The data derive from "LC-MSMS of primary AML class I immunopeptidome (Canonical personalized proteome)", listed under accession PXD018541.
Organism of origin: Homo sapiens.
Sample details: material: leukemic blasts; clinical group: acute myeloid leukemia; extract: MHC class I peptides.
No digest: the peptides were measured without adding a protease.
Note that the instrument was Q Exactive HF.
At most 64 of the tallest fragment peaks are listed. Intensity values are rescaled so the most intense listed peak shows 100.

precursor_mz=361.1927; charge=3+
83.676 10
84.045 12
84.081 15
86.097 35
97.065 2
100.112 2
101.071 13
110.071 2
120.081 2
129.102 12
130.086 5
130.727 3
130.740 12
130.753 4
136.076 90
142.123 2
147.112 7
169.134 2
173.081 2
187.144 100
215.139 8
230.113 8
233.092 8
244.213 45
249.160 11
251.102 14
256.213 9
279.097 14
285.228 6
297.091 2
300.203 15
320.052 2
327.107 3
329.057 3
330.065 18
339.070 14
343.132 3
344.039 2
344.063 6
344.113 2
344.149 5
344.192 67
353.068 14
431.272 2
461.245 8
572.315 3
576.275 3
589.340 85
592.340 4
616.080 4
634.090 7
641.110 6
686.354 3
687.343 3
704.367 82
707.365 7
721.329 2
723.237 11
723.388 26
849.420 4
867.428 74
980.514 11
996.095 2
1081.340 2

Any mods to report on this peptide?
No, none to report.

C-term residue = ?
It is lysine (K).

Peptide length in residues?
It has 9 residues.

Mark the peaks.
147.112 [y1 +K], 431.272 [y3 +RQ], 589.340 [y5 +GT], 704.367 [y6 +D], 867.428 [y7 +Y], 980.514 [y8 +L], 215.139 [b2 +TL], 129.102 [y1-H2O], 130.086 [y1-NH3], 572.315 [y5-NH3], 686.354 [y6-H2O], 687.343 [y6-NH3], 849.420 [y7-H2O], 187.144 [a2], 251.102 [int YD-CO], 279.097 [int YD], 84.045 [Imm-Q-NH3], 84.081 [Imm-K-NH3], 86.097 [Imm-L/I], 101.071 [Imm-Q], 136.076 [Imm-Y]

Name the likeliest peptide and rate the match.
1. TLYDGTRQK	very high

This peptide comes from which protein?
Coiled-coil domain-containing protein 82 (CCDC82, Q8N4S0), residues 359 to 367.

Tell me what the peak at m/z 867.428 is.
m/z 867.428 is due to y7, that is, the last 7 residues (YDGTRQK), charge 1+.

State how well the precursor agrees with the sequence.
theoretical_mz=361.1927; error=-0.1 ppm.

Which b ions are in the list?
b2.